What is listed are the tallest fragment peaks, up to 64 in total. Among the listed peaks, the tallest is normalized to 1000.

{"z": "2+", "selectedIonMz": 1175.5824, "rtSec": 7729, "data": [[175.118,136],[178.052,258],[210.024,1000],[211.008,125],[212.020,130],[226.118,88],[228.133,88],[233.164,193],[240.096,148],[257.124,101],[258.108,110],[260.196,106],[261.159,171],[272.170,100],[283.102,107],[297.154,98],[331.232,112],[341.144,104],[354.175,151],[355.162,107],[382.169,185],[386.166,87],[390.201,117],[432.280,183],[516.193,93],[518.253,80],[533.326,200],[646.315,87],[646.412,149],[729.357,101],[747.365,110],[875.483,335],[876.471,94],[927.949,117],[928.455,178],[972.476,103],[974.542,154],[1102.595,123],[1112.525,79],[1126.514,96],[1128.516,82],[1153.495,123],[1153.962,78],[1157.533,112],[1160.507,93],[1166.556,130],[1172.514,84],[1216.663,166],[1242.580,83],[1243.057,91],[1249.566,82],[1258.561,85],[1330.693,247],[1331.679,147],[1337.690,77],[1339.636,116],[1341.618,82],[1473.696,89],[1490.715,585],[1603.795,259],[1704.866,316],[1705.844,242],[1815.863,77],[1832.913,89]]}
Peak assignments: 260.196 = y2, 331.232 = y3, 432.280 = y4, 533.326 = y5, 646.412 = y6, 875.483 = y8, 974.542 = y9, 1102.595 = y10, 1216.663 = y11, 1330.693 = y12, 1490.715 = y13, 1603.795 = y14, 1704.866 = y15, 1832.913 = y16, 261.159 = b2, 390.201 = b3, 518.253 = b4, 646.315 = b5, 747.365 = b6, 1473.696 = y13-NH3, 1815.863 = y16-NH3, 972.476 = y17-NH3²⁺, 729.357 = b6-H2O, 233.164 = a2, 228.133 = internal QV, 240.096 = internal EQ-H2O, 257.124 = internal QQ, 258.108 = internal EQ, 386.166 = internal EQQ
Best candidate: FLEQQTLC[+57.0215]NNQVNDLTTALK [90%]
Formula: C100H164N28O35S | Matched intensity: 49% | From protein: Small kinetochore-associated protein (KNSTRN, Q9Y448) | Location: 289-308 | Residues the ladder does not order: F1-L2, N13-D14, L19-K20

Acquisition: Organisms in this study: Homo sapiens and Mus musculus. Proteolytic enzyme: trypsin. MS instrument: Q Exactive.